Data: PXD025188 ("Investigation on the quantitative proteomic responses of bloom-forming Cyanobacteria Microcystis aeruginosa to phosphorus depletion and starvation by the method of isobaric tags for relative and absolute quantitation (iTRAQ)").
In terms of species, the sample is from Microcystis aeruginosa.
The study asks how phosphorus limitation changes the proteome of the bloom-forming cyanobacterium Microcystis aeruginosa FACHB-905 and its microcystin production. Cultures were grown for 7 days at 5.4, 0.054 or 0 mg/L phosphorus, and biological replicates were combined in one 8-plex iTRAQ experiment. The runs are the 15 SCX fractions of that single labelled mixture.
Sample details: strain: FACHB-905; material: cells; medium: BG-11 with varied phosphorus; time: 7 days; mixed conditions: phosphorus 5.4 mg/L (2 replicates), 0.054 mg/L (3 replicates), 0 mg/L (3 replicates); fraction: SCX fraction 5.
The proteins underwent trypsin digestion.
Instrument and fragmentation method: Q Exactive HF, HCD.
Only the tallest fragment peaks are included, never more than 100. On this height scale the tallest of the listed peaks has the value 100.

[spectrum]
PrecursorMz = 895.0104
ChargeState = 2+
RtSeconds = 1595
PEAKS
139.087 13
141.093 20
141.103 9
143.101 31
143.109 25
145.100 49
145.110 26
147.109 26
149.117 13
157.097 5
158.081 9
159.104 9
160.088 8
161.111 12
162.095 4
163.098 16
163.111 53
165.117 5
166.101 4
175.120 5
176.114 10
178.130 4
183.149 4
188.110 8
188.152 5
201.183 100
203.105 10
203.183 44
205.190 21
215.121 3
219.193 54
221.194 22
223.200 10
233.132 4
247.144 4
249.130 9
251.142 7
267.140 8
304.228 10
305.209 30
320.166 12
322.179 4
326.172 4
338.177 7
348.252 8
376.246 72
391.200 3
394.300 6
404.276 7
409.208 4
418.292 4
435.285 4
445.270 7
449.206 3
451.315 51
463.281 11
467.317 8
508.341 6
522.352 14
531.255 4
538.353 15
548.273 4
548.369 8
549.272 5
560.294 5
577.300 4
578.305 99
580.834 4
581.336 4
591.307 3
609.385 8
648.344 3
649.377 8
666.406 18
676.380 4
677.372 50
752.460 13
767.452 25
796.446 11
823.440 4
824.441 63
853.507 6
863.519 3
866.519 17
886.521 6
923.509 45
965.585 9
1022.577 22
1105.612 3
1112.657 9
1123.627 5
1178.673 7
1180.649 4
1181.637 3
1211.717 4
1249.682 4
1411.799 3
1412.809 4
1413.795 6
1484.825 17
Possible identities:
#1 (itraq8)-ASDVFVVTGSAK(itraq8) (good, 90%)
Chemical formula: C66[13C]14H133N19[15N]2O24; Monoisotopic mass: 1788.0243 Da; Error: -10.1 ppm; Bonds covered: 11 of 11; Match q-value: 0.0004; Precursor neutral mass: 1788.006 Da
Fragment annotation:
- b(3), 578.305
- b(1), 376.246
- b(5), 824.441
- y(1), 451.315
- b(4), 677.372
- b(6), 923.509
- cleaved tag, 305.209
- y(5), 767.452
- b(7), 1022.577
- y(4), 666.406
- y(6), 866.519
- y(2), 522.352
- b(2), 463.281
- a(5), 796.446
- y(8), 1112.657
- y(7), 965.585
- y(3), 609.385
- a(1), 348.252
- y(4)-NH3, 649.377
- b(2)-H2O, 445.270
- y(11), 1413.795
- b(8), 1123.627
- b(3)-H2O, 560.294
- b(9), 1180.649
- y(9), 1211.717
- a(2), 435.285
- b(8)-H2O, 1105.612